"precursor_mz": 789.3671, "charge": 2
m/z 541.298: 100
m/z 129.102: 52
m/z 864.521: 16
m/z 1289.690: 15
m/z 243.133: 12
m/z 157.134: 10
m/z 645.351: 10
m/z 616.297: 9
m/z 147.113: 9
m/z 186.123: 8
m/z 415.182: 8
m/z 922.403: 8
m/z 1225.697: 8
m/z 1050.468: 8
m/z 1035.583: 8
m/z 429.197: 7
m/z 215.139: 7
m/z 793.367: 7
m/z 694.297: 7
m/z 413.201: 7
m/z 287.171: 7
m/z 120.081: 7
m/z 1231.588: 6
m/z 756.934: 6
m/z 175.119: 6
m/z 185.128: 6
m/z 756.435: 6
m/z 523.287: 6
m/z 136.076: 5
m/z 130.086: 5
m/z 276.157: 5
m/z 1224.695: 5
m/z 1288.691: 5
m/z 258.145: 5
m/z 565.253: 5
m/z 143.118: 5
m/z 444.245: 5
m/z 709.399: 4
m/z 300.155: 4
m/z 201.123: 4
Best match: AIDDLQEVEWM[Oxidation]GR
Chance of being right: 99%
Modified residues: oxidation on M11; Chemical formula: C67H104N18O24S; Monoisotopic mass: 1576.7192 Da; Explained intensity: 17%; Bond coverage: 9 of 12; Residues whose order the peaks leave open: A1-I2, W10-G12
Labelled peaks: a2 (157.13), y1 (175.12), b2 (185.13), b3 (300.16), b4 (415.18), y4 (565.25), y5 (694.30), y6 (793.37), y7 (922.40), y8 (1050.47)

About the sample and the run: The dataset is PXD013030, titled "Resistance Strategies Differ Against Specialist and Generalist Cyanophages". Recorded for this sample: organism: Synechococcus; treatment: cyanophage infection. The sample was digested using trypsin. Instrument: Q Exactive; fragmentation: HCD.